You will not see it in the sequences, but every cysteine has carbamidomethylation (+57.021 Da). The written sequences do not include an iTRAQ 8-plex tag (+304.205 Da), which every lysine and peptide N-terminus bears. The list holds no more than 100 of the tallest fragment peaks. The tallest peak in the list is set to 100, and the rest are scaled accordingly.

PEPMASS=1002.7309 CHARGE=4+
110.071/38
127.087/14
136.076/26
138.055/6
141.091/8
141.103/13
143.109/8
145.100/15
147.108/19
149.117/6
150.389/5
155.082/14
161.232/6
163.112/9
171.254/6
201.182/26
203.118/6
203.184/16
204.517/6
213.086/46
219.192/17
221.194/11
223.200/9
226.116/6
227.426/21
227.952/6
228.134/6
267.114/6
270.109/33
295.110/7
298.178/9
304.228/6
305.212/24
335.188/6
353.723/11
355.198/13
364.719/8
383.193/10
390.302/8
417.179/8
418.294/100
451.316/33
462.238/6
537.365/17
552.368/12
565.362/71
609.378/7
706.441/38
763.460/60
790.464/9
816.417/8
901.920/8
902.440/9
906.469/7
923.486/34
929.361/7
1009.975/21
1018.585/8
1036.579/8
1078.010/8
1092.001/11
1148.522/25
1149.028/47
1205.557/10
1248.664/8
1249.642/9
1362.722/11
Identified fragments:
- b1+, 418.29
- b2+, 565.36
- y5+, 763.46
- b18++ M+1, 1149.03
- PD internal, 213.09
- immonium H, 110.07
- y4+, 706.44
- y6+, 923.49
- GPD internal, 270.11
- y1+, 451.32
- immonium Y, 136.08
- b18++, 1148.52
- intact tag, 305.21
- b16++, 1009.98
- a2+, 537.37
- GP-CO internal, 127.09
- GP internal, 155.08
- y2+, 552.37
- y4++, 353.72
- b10+, 1362.72
- GPDI internal, 383.19
- b5+, 790.46
- b7+, 1018.59
- y9+, 1248.66
- y7+, 1036.58
- a1+, 390.30
- FGPD internal, 417.18
- y6-NH3+, 906.47
- y3+, 609.38
- M(+15.99)F internal, 295.11
- PAG internal, 226.12
- M(+15.99)F-CO internal, 267.11
- NI internal, 228.13
Rank 1: LFPAGLDQTDMHGDSEYNIM(+15.99)FGPDICGPGTK
Conf.: 0.98
Elemental formula: C161[13C]14H267N43[15N]2O56S3 | Precursor error: -1.4 ppm | Matched intensity: 70% | Cleavages seen: 15 of 30 | Precursor neutral mass: 4006.894 Da

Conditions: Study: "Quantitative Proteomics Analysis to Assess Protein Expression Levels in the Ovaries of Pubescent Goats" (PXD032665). Organism: Capra hircus. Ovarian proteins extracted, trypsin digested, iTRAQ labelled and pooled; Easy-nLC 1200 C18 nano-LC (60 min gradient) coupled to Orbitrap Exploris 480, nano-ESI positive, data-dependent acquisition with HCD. Proteins were proteolysed with trypsin.